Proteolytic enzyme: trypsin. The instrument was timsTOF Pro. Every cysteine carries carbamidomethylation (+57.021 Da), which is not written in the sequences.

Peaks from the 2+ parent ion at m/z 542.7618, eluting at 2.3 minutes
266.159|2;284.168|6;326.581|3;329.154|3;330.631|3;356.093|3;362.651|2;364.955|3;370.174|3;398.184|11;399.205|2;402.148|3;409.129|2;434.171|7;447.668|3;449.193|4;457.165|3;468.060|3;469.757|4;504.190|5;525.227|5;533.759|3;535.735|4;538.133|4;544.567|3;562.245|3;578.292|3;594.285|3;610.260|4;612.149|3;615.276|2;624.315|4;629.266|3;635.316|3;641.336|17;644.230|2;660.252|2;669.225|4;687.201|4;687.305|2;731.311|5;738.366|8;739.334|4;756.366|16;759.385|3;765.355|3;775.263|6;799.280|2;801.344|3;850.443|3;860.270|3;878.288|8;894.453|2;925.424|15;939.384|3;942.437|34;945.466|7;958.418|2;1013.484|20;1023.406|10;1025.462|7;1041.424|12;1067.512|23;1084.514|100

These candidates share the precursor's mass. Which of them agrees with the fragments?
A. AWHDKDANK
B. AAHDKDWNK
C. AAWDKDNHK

C

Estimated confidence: 99%
Labelled peaks:
- 266.159: y2-H2O
- 284.168: y2
- 329.154: b3
- 370.174: y6-NH3++
- 533.759: precursor-H2O++
- 624.315: y5-NH3
- 641.336: y5
- 687.305: b6
- 738.366: y6-H2O
- 739.334: y6-NH3
- 756.366: y6
- 801.344: b7
- 925.424: y7-NH3
- 942.437: y7
- 1013.484: y8
- 1084.514: precursor